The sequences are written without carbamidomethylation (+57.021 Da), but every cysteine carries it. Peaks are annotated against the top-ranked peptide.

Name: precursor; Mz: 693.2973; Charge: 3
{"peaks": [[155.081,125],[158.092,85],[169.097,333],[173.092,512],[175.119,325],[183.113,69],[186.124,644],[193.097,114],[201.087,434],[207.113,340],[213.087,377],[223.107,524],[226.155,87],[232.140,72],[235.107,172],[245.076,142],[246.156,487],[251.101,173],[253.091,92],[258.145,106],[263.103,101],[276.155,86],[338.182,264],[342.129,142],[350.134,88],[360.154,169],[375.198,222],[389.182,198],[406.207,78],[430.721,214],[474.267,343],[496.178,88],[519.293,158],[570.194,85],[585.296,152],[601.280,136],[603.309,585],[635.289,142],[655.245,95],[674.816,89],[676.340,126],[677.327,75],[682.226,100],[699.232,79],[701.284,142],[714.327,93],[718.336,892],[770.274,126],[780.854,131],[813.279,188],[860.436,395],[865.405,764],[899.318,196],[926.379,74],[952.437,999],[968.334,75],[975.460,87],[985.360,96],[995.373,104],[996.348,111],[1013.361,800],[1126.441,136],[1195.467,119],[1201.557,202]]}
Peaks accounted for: 175.119: y1 +R, 246.156: y2 +A, 375.198: y3 +E, 474.267: y4 +V, 603.309: y5 +E, 718.336: y6 +D, 865.405: y7 +F, 952.437: y8 +S, 780.854: y13^2+, 201.087: b2 +AE, 655.245: b6, 770.274: b7 +D, 899.318: b8 +E, 1013.361: b9 +N, 1126.441: b10 +I, 158.092: y1-17, 585.296: y5-18, 1195.467: b11-18, 173.092: a2, 985.360: a9, 207.113: int(SF-28), 235.107: int(SF), 245.076: int(DE), 253.091: int(HD), 263.103: int(FD), 350.134: int(SFD), 496.178: int(HDEN)
Peptide call: AEMGEHDENISFDEVEAR - 99%
Modifications: none; Chemical formula: C85H128N24O35S; Theoretical neutral mass: 2076.8695 Da; Cleavages seen: 14 of 17; Protein: Phosphoribosylaminoimidazole-succinocarboxamide synthase (purC, Q1LR36); Residues: 157-174; Species: Cupriavidus metallidurans; Observed mass: 2076.870 Da; Residues whose order the peaks leave open: A1-E2, M3-E5

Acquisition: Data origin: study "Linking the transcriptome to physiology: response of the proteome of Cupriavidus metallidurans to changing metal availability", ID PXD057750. Sample species: Cupriavidus metallidurans CH34. Experimental condition: medium: Tris-buffered mineral salt medium with sodium gluconate. Peptides were produced with trypsin as the protease. The measurements used Orbitrap Exploris 480 as the mass spectrometer and HCD for fragmentation.